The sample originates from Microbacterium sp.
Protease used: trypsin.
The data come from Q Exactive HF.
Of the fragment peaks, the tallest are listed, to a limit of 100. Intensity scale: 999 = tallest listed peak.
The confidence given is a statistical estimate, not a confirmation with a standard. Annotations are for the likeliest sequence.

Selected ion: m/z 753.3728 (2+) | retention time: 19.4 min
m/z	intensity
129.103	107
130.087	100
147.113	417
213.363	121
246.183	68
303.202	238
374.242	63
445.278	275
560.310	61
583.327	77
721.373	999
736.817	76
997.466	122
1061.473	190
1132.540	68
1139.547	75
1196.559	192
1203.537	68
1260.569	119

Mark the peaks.
147.113 y1; 246.183 y2; 303.202 y3; 374.242 y4; 445.278 y5; 560.310 y6; 583.327 b5; 1061.473 b9; 1203.537 b11; 1260.569 b12; 129.103 y1-H2O; 130.087 y1-NH3; 1139.547 b11-CH4SO; 721.373 prec-CH4SO++

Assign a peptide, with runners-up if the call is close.
RGQIQSM(ox)EDAAGVK
Certainty: confident, 99%
Other candidates: none